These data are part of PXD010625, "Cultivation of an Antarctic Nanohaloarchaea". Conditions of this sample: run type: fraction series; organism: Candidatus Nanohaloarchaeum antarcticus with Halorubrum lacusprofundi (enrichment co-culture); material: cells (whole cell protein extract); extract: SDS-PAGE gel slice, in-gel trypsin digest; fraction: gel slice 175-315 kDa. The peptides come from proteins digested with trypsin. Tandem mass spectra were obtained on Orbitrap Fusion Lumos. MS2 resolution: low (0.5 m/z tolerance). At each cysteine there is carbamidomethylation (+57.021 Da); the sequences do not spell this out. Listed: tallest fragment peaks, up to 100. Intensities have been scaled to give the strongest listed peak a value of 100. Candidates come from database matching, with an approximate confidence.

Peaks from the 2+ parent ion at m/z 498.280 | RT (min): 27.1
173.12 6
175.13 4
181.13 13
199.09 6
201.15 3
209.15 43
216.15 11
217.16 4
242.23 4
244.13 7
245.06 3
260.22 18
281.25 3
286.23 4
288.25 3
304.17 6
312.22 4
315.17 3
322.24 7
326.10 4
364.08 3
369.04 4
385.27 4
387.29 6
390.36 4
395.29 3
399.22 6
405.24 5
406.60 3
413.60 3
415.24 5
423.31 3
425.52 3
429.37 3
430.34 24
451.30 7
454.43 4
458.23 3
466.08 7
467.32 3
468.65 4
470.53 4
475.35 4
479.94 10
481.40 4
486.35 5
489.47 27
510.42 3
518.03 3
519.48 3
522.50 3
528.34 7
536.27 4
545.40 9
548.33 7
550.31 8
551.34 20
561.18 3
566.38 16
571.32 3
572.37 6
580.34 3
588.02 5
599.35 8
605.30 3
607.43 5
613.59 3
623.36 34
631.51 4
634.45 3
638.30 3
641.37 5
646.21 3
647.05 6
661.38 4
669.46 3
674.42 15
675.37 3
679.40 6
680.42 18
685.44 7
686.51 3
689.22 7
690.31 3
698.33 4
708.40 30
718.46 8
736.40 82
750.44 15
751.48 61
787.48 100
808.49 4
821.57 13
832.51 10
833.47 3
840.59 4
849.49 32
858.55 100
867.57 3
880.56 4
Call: HALEDGLLK (almost certain)
Modifications: none
Explained intensity: 57%
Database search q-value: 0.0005
Neutral mass: 994.545 Da
Ions assigned: a2 (181.13), b2 (209.15), y2-18 (242.23), y2 (260.22), b3 (322.24), y4 (430.34), b4 (451.30), precursor-18(2+) (489.47), y5-17 (528.34), y5 (545.40), b5-18 (548.33), b5 (566.38), b6-18 (605.30), b6 (623.36), y6 (674.42), y6 isotope (675.37), a7 (708.40), b7-18 (718.46), b7 (736.40), y7 (787.48), b8 (849.49), y8 (858.55)